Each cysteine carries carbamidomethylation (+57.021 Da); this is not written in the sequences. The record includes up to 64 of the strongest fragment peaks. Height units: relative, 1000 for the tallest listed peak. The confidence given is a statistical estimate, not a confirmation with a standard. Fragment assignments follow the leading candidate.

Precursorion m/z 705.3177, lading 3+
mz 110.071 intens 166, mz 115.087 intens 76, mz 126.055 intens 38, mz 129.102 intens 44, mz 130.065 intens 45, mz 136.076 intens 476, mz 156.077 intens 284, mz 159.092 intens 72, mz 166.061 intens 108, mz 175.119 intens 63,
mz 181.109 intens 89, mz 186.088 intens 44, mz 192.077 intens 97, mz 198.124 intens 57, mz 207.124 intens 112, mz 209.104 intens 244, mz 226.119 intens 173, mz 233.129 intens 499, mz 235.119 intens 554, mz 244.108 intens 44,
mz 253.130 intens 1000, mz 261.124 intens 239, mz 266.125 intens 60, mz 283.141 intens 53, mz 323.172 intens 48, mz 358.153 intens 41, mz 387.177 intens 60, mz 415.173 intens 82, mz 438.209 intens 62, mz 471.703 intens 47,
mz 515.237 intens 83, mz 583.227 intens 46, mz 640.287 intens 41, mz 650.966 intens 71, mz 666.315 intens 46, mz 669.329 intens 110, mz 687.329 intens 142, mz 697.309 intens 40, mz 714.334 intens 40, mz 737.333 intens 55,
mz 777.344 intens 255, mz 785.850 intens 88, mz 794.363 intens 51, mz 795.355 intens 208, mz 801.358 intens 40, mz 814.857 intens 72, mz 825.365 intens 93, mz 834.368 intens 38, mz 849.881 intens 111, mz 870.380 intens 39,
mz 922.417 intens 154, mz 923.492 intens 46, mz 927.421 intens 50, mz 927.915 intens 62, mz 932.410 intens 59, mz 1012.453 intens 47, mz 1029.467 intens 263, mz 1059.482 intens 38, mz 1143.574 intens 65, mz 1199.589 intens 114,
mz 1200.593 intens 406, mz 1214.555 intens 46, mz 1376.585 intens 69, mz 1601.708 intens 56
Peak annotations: imm. H at 110.071, imm. Y at 136.076, y(1) at 156.077, imm. W at 159.092, internal QG at 186.088, internal PQ-28 at 198.124, internal PQ at 226.119, a(2) at 233.129, y(2)-18 at 235.119, internal GW at 244.108, y(2) at 253.130, b(2) at 261.124, internal PQG at 283.141, internal PPQ at 323.172, internal GGGW at 358.153, y(4) at 438.209, y(10)(2+) at 515.237, y(20)(3+) at 650.966, y(8) at 795.355, y(17)(2+) at 814.857, y(18)-17(2+) at 870.380, b(19)-18(2+) at 922.417, y(19)(2+) at 927.421, y(19)(2+) iso1 at 927.915, y(9) at 932.410, y(10) at 1029.467, y(12) at 1214.555
Interpretation: YPPQGGGGWGQPHGGGWGQPH, secure, 99%
Bond coverage: 10 of 20; From protein: Major prion protein (PRNP, P04156); Species: Homo sapiens; Order not shown by the fragments: P3-Q4, G5-W9, G10-Q11, G14-W17, G18-Q19

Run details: organism=Homo sapiens. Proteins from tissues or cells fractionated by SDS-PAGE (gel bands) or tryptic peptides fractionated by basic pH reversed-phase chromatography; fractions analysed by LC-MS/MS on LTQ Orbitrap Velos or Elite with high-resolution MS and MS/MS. The sample: clinical group: histologically normal; time: adult; material: frontal cortex; extract: basic reversed-phase peptide fractionation; method: basic reversed-phase fractionation, LTQ Orbitrap Elite; fraction: 12. MS2 fragmentation method: HCD.